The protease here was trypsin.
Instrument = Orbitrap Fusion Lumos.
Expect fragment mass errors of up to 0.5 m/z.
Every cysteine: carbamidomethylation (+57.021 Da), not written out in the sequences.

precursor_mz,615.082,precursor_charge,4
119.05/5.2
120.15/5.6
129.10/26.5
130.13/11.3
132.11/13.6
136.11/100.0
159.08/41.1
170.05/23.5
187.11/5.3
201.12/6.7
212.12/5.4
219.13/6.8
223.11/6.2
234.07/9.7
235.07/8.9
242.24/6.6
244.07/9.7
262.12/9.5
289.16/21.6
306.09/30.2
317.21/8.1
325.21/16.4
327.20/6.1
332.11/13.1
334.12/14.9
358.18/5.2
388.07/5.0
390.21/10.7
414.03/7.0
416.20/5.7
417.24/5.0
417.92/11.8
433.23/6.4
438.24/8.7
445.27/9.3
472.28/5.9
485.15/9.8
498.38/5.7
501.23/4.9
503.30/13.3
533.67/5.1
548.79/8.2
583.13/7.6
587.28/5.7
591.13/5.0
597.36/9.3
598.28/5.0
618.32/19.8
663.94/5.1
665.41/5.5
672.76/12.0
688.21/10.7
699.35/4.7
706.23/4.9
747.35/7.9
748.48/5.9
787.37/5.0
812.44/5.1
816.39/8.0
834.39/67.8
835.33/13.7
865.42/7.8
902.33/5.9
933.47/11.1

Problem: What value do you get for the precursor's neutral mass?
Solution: 2456.299 Da, which is the difference m/z − 1.00728 multiplied by 4.

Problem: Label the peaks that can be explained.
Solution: 262.12 y2, 390.21 y3, 503.30 y4, 618.32 y5, 747.35 y6, 834.39 y7, 417.92 y7++, 933.47 y8, 548.79 y9++, 334.12 b2, 433.23 b3, 812.44 b13++, 129.10 y1-H2O, 244.07 y2-H2O, 816.39 y7-H2O, 306.09 a2, 120.15 imm. F, 136.11 imm. Y, 159.08 imm. W, 835.33 y7 M+1

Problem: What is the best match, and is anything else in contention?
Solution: WFVLKPNIISYYVSEDLKDK
Probability correct: 99%
Next best: -